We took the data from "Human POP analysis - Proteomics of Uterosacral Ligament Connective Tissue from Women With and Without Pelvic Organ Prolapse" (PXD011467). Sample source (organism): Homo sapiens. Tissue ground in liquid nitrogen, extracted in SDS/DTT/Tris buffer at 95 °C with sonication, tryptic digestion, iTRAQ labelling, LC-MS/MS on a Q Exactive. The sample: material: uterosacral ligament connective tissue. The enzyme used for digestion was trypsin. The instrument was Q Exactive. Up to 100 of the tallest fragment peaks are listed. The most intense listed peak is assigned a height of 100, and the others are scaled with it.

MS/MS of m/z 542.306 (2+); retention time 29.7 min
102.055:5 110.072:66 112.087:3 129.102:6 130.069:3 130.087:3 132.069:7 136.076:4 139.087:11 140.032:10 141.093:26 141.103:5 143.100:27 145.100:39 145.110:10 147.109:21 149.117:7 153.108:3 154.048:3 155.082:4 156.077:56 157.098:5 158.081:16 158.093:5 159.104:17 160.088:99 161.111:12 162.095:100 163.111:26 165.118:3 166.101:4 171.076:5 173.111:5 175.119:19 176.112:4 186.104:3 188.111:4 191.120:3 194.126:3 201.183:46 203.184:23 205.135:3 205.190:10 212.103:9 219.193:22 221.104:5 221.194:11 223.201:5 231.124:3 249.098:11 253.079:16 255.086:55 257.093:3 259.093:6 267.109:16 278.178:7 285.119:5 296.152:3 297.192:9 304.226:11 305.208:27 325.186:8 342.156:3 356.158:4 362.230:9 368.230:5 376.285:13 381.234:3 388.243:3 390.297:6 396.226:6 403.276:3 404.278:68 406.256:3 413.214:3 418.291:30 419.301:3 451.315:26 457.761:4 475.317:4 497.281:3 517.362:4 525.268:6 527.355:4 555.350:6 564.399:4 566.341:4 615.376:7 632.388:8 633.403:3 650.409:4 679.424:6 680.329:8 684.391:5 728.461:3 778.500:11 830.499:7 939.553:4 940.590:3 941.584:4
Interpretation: (itraq8)-VPGGLAEH - good, 95%
Modified residues: an iTRAQ 8-plex tag on the N-terminus; Chemical formula: C41[13C]7H78N13[15N]O14; Protein match: Decorin (DCN, P07585); Order not shown by the fragments: P2-G4
Matched peaks:
156.077  y(1)
285.119  y(2)
356.158  y(3)
680.329  y(7)
404.278  b(1)
615.376  b(4)
728.461  b(5)
267.109  y(2)-H2O
376.285  a(1)
102.055  Imm-E
110.072  Imm-H